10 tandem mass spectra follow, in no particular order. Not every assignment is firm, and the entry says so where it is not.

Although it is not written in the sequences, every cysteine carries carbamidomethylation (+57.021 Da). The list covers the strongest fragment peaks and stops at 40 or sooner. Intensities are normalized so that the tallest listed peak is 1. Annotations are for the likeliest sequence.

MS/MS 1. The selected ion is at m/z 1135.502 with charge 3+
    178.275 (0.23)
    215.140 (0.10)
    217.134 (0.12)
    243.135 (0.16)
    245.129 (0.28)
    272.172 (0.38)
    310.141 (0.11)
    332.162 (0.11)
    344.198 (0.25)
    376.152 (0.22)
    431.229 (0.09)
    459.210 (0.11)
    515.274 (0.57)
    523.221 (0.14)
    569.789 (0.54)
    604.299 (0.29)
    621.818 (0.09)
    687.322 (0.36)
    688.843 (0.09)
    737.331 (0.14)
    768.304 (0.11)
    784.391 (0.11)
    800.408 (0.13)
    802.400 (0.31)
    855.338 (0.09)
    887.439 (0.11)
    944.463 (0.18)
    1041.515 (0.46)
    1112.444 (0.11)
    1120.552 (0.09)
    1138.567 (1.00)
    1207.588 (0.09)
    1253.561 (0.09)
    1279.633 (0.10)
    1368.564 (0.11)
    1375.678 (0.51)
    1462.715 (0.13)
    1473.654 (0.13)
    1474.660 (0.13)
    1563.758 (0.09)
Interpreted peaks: 215.140 -> a2, 217.134 -> int(PF-CO), 243.135 -> b2, 245.129 -> int(PF), 272.172 -> y2, 332.162 -> int(SPF), 344.198 -> int(PFV), 376.152 -> int(PYD), 431.229 -> int(SPFV), 459.210 -> b4, 515.274 -> y4, 523.221 -> int(PYDF), 569.789 -> y11++, 604.299 -> y12-H3PO4++, 687.322 -> y6, 737.331 -> y14++, 768.304 -> int(PYDFMN), 784.391 -> b7-H2O, 800.408 -> y7, 802.400 -> b7, 887.439 -> y8, 944.463 -> y9, 1041.515 -> y10, 1120.552 -> y11-H2O, 1138.567 -> y11, 1207.588 -> y12-H3PO4, 1375.678 -> y14-H3PO4, 1462.715 -> y15-H3PO4, 1473.654 -> y14, 1474.660 -> y14 M+1, 1563.758 -> y16-H3PO4
Possible sequences:
* LEESPFVPYDFMNSSTSPAS[Phospho]PPGSIGDGWPR [99%]
Elemental formula: C149H215N36O52PS
Stretches of unproven order: L1-E2, E3-S4, P5-V7, P8-S17, P18-S20, G26-D27, G28-W29, P30-R31

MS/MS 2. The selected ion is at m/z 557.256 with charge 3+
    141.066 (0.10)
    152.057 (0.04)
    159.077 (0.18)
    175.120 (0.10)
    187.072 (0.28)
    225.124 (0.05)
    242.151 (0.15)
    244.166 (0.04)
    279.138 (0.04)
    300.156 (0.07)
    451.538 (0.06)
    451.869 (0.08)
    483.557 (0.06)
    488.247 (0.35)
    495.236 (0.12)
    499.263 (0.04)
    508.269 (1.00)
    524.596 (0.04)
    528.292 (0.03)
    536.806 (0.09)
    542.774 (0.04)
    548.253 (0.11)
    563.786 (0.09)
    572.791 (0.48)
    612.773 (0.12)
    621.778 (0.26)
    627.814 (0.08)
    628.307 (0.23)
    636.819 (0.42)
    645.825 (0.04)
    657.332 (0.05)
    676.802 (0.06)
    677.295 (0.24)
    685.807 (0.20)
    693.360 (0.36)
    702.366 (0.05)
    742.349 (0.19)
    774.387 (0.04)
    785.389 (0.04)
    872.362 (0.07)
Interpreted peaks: no ion series assigned
Possible sequences: no confident match

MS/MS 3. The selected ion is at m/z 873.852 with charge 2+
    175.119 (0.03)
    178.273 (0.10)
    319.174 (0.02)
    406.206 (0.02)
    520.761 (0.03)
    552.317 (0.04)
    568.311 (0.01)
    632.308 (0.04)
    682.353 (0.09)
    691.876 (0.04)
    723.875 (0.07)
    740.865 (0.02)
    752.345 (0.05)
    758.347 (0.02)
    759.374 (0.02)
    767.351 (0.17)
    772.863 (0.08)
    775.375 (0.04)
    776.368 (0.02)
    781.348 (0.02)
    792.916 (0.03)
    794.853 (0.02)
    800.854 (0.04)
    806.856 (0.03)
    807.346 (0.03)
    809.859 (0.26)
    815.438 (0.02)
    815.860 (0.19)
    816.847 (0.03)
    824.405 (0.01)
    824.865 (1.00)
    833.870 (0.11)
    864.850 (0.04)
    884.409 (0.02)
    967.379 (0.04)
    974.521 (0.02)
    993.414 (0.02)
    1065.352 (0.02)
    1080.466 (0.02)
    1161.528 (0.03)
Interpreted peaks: 175.119 -> y1, 319.174 -> y3, 406.206 -> y4, 520.761 -> y9++, 682.353 -> y6, 767.351 -> y14-H3PO4++, 824.865 -> prec-H3PO4++, 864.850 -> prec-H2O++, 884.409 -> y8, 967.379 -> b9-H3PO4, 1065.352 -> b9, 1080.466 -> b10-H3PO4
Possible sequences:
* DSYSS[Phospho]SRSDLYSSGR [30%]
* DSYS[Phospho]SSRSDLYSSGR [30%]
* DSYSSS[Phospho]RSDLYSSGR [25%]
* DS[Phospho]YSSSRSDLYSSGR [15%]

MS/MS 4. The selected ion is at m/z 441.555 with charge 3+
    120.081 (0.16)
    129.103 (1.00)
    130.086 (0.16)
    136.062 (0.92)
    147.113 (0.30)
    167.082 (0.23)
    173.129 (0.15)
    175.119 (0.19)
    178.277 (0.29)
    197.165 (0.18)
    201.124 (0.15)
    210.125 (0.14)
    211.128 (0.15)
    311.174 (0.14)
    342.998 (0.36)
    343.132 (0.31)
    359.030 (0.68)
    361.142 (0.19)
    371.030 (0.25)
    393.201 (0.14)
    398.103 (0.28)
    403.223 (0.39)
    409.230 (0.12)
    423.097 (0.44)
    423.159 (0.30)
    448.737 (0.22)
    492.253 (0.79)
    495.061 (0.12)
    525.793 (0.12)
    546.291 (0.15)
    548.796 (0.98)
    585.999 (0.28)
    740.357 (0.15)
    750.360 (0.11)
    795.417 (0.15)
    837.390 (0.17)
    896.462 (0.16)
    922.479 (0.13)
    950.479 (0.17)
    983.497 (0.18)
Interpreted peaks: no ion series assigned
Possible sequences: no peptide assigned

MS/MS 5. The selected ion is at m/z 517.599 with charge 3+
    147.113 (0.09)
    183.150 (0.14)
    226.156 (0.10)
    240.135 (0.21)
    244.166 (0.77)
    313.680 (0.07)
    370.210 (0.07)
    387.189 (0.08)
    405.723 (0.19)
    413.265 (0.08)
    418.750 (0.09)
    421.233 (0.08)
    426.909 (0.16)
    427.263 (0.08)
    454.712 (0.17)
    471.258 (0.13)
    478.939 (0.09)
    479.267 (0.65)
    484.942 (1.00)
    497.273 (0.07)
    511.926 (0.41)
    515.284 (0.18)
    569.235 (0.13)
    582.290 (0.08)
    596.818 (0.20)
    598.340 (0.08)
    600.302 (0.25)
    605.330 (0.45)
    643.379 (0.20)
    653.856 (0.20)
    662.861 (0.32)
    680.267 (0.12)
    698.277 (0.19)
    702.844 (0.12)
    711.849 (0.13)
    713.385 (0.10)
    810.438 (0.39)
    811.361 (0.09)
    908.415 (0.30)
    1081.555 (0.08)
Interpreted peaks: 147.113 -> y1, 226.156 -> y2-H2O, 240.135 -> b2-H2O, 244.166 -> y2, 313.680 -> b5-NH3++, 370.210 -> y4-H3PO4, 387.189 -> b3, 405.723 -> y8-H3PO4++, 418.750 -> b7-NH3++, 427.263 -> b7++, 454.712 -> y8++, 471.258 -> y5-H3PO4, 484.942 -> prec-H3PO4+++, 497.273 -> b4-H2O, 511.926 -> prec-NH3+++, 515.284 -> b4, 569.235 -> y5, 598.340 -> y11-H3PO4++, 600.302 -> y6-H3PO4, 605.330 -> b11-H3PO4++, 643.379 -> b5, 653.856 -> b12-H3PO4++, 662.861 -> y12-H3PO4++, 680.267 -> y6-H2O, 698.277 -> y6, 702.844 -> b12++, 711.849 -> y12++, 713.385 -> y7-H3PO4, 810.438 -> y8-H3PO4, 811.361 -> y7, 908.415 -> y8
Possible sequences:
* KEEKKPIETGS[Phospho]PK [98%]
Elemental formula: C64H112N17O25P
Stretches of unproven order: T9-S11

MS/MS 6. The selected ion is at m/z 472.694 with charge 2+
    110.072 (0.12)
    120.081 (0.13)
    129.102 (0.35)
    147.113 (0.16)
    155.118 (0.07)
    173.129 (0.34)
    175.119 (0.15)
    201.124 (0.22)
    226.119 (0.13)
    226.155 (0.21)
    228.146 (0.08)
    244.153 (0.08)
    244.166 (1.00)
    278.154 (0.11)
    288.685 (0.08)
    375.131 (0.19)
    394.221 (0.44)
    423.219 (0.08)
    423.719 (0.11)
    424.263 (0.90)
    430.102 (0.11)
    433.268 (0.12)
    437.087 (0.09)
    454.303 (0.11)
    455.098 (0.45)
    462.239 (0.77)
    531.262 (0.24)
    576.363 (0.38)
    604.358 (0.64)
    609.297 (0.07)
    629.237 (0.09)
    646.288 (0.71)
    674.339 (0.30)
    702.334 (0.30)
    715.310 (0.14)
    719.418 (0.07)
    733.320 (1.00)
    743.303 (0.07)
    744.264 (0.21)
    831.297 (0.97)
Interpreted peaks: 129.102 -> y1-H2O, 147.113 -> y1, 173.129 -> a2, 201.124 -> b2, 278.154 -> y2, 462.239 -> y4, 531.262 -> y5-H3PO4, 629.237 -> y5, 646.288 -> y6-H3PO4, 733.320 -> y7-H3PO4, 744.264 -> y6, 831.297 -> y7
Possible sequences:
* LSDS[Phospho]PSMK [98%]
Elemental formula: C35H62N9O17PS
Stretches of unproven order: P5-S6

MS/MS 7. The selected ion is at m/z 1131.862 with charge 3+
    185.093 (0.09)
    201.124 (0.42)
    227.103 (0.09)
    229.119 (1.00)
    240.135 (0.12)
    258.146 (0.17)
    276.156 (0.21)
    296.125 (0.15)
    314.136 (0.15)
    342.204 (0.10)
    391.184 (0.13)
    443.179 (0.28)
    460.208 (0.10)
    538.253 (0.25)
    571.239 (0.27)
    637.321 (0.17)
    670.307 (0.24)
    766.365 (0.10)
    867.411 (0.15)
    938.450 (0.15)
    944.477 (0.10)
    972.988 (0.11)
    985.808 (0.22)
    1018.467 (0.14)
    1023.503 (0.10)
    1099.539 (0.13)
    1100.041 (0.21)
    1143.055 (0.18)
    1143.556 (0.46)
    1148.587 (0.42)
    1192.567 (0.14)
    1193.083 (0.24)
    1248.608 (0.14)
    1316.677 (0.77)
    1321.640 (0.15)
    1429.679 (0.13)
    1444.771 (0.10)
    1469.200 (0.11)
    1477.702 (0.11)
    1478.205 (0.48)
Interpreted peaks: 185.093 -> int(PS), 201.124 -> a2, 229.119 -> b2, 258.146 -> y2-H2O, 276.156 -> y2, 296.125 -> int(PSE-H2O), 314.136 -> int(PSE), 342.204 -> b3, 391.184 -> y3, 443.179 -> int(PSEE), 538.253 -> y4, 571.239 -> int(PSEEQ), 637.321 -> y5, 670.307 -> int(PSEEQV), 766.365 -> y6, 867.411 -> y7, 938.450 -> y8, 1099.539 -> y21-H3PO4++, 1100.041 -> y21-H3PO4++ M+1, 1143.055 -> y22-H3PO4++, 1143.556 -> y22-H3PO4++ M+1, 1148.587 -> y10, 1316.677 -> y12, 1444.771 -> y13, 1477.702 -> y28-H3PO4++
Possible sequences:
* VELPSEEQVSGSQGPS[Phospho]EEKPAPLATEVFDEK [45%]
* VELPSEEQVSGS[Phospho]QGPSEEKPAPLATEVFDEK [40%]
* VELPSEEQVS[Phospho]GSQGPSEEKPAPLATEVFDEK [10%]

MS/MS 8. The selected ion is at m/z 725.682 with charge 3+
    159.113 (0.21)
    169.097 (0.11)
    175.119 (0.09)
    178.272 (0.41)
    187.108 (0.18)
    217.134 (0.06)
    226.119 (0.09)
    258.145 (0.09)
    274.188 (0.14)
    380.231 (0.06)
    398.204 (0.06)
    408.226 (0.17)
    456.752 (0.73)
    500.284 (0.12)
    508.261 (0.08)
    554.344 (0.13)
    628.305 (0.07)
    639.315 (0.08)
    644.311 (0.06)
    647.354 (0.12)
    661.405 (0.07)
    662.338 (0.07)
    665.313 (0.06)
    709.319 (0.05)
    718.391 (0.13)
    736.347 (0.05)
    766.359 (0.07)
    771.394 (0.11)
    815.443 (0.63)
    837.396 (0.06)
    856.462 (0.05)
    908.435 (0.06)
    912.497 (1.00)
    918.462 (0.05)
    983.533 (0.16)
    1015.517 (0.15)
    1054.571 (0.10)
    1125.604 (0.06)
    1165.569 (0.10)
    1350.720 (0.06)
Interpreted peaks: 159.113 -> a2, 169.097 -> b2-H2O, 175.119 -> y1, 187.108 -> b2, 226.119 -> int(PQ), 258.145 -> b3, 274.188 -> y2, 398.204 -> b5-H2O, 408.226 -> y7++, 456.752 -> y8++, 500.284 -> y4, 639.315 -> int(PPAFPE), 644.311 -> b7, 647.354 -> y5, 718.391 -> y6, 815.443 -> y7, 912.497 -> y8, 983.533 -> y9, 1054.571 -> y10, 1125.604 -> y11, 1165.569 -> b13-H3PO4, 1350.720 -> y13
Possible sequences:
* SVATGPMT[Phospho]PQAAAPPAFPEVR [95%]
Elemental formula: C93H148N25O31PS
Stretches of unproven order: S1-V2, T4-M7, P9-Q10, P18-E19

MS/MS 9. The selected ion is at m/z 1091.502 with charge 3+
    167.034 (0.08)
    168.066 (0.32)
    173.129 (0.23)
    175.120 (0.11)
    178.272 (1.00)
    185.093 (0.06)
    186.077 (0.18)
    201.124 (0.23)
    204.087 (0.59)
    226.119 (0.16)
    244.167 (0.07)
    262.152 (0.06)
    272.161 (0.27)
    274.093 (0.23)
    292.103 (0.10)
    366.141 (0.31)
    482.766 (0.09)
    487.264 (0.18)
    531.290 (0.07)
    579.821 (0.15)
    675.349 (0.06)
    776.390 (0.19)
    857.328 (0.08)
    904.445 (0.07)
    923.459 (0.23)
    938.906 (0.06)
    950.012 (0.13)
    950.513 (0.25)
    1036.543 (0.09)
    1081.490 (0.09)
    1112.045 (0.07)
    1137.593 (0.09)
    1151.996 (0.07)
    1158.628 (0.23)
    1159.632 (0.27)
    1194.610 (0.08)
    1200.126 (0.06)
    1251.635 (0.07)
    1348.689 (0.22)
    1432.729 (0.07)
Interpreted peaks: no ion series assigned
Possible sequences: not identified

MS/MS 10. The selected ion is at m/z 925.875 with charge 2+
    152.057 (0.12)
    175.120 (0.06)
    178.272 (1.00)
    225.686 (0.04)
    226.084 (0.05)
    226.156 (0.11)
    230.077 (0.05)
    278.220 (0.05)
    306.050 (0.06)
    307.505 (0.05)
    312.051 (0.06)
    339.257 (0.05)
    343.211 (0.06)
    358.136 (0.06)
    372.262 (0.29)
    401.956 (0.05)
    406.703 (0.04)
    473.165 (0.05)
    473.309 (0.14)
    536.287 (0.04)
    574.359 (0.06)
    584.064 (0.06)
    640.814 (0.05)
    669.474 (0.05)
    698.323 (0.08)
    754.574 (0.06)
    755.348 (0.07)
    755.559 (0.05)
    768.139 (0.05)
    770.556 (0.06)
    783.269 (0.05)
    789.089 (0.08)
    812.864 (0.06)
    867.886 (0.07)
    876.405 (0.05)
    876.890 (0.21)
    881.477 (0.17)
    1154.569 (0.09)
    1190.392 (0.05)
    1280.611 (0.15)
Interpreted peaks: 226.084 -> b3-H2O, 358.136 -> b4, 372.262 -> y3, 473.165 -> b5, 473.309 -> y4, 574.359 -> y5, 640.814 -> y13-H3PO4++, 698.323 -> y14-H3PO4++, 755.348 -> y15-H3PO4++, 812.864 -> y16-H3PO4++, 876.890 -> prec-H3PO4++, 881.477 -> y8, 1154.569 -> y11, 1280.611 -> y13-H3PO4
Possible sequences:
* GADNDGS[Phospho]GSESGYTTPKK [95%]
* GADNDGSGS[Phospho]ESGYTTPKK [5%]
Elemental formula: C71H112N21O35P
Stretches of unproven order: G1-N4, G6-S7, G8-E10, S11-Y13, P16-K18

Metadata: The study's record names Saccharomyces cerevisiae and Homo sapiens. Tandem mass spectra were obtained on Orbitrap Fusion Lumos.